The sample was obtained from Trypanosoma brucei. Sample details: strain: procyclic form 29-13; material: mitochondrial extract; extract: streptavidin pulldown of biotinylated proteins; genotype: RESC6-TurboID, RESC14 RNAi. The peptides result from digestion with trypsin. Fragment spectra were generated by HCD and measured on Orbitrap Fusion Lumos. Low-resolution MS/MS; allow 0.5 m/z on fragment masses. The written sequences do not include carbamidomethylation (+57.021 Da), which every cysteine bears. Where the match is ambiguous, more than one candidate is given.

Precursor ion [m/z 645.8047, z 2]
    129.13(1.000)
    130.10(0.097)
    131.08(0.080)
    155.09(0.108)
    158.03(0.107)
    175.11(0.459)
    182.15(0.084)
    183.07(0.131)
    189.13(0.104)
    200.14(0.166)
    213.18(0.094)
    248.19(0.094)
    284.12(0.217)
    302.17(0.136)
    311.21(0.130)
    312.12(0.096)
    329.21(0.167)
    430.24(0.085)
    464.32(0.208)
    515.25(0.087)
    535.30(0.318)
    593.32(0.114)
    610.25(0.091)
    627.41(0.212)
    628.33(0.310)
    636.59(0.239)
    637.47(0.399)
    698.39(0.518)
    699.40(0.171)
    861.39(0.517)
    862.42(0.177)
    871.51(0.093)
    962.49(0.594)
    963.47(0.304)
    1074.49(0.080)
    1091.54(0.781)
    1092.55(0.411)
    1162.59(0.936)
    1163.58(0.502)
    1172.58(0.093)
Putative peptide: KAETYYASSDR
Chance of being right: 0.99
Runners-up: nothing close
Modifications: none
Elemental formula: C55H83N15O21
Monoisotopic mass: 1289.5888 Da
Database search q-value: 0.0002
From protein: Manganese/iron superoxide dismutase C-terminal domain-containing protein (Tb04.26G5.610, Q585I1)
Position in protein: 270-280
Organism: Trypanosoma brucei
Measured neutral mass: 1289.595 Da
Order not fixed by the main ion series: S8-D10
Matched peaks: 1162.59 [y(10)]; 1091.54 [y(9)]; 962.49 [y(8)]; 698.39 [y(6)]; 861.39 [y(7)]; 1163.58 [y(10) iso1]; 175.11 [y(1)]; 1092.55 [y(9) iso1]; 535.30 [y(5)]; 963.47 [y(8) iso1]; 464.32 [y(4)]; 862.42 [y(7) iso1]; 699.40 [y(6) iso1]; 329.21 [b(3)]; 200.14 [b(2)]; 183.07 [b(2)-NH3]; 311.21 [b(3)-H2O]; 593.32 [b(5)]; 430.24 [b(4)]; 182.15 [b(2)-H2O]; 1074.49 [y(9)-NH3]